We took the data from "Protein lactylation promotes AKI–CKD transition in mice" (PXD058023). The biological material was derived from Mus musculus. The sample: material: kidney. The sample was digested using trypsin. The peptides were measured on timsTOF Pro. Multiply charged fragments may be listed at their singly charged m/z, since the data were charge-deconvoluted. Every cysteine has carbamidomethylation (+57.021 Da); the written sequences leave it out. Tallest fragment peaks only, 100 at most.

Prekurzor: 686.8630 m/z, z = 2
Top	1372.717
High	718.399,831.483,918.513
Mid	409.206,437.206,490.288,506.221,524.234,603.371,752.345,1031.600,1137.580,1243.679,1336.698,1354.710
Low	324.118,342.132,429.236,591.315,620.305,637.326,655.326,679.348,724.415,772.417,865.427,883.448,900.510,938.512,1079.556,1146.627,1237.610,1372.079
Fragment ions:
y3 +K[hydroxyisobutyryl]EK	490.288
y4 +I	603.371
y5 +D	718.399
y6 +L	831.483
y7 +S	918.513
y8 +L	1031.600
y9 +D	1146.627
y10 +P	1243.679
b3 +EPD	342.132
b6 +LSL	655.326
b8 +DI	883.448
y7-H2O	900.510
b3-H2O	324.118
b4-H2O	437.206
b5-H2O	524.234
b6-H2O	637.326
b7-H2O	752.345
b8-H2O	865.427
b9-H2O	1079.556
prec	1372.717
int. DLSL	429.236
Top hit: EPDLSLDIK[hydroxyisobutyryl]EK [90%]
Precursor mass error: -1.4 ppm | Cleavages seen: 8 of 10 | Source protein: Major urinary protein 3 (Mup3, P04939) | Location: 145-155